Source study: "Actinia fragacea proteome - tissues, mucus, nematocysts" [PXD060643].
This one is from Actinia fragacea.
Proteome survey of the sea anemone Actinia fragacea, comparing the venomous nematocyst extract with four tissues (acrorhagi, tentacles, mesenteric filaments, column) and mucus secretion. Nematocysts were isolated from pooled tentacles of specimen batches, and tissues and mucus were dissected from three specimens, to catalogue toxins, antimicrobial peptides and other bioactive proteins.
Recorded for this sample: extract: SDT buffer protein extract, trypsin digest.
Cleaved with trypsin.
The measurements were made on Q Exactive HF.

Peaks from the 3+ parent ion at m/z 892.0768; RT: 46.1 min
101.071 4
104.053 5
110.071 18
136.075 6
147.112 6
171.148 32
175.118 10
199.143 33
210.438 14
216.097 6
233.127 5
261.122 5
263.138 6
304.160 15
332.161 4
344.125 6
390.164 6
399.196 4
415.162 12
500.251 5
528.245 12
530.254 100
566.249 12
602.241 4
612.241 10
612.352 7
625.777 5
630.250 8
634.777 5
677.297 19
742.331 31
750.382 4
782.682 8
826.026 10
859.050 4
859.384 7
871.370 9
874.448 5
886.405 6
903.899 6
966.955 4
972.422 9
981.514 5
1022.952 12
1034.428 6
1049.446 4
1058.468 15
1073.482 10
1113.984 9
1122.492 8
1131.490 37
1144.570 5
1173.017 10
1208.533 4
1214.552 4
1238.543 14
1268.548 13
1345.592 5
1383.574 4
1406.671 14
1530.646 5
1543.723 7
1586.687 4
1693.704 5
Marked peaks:
mz,ion
175.118,y1 +R
304.160,y2 +E
530.254,y4 +PE
742.331,y6 +PD
871.370,y7 +E
1034.428,y8 +Y
1131.490,y9 +P
566.249,y9++
1268.548,y10 +H
634.777,y10++
1383.574,y11 +D
1530.646,y12 +F
1693.704,y13 +Y
903.899,y14++ +L
972.422,y15++ +H
1022.952,y16++ +T
1058.468,y17++ +A
1122.492,y18++ +Q
1173.017,y19++ +T
1238.543,y20++ +M
826.026,y20+++
859.050,y21+++ +V
199.143,b2 +VV
981.514,b9
1144.570,b10 +Y
1406.671,b12 +FD
1543.723,b13 +H
966.955,b16++ +PYE
625.777,y10-H2O++
1113.984,y18-NH3++
171.148,a2
886.405,precursor-NH3+++
233.127,internal-PY-CO
261.122,internal-PY
332.161,internal-VMT
390.164,internal-PYE
602.241,internal-PYEPD
101.071,imm. Q
104.053,imm. M
110.071,imm. H
136.075,imm. Y
859.384,y21+++ isotope
What it could be:
  VVMTQATHLYFDHPYEPDPEER (confidence 0.99)
Modifications: none
Monoisotopic mass: 2673.2170 Da
Intensity explained: 76%
Observed mass: 2673.209 Da
Residues the ladder does not order: P17-D18, P19-E20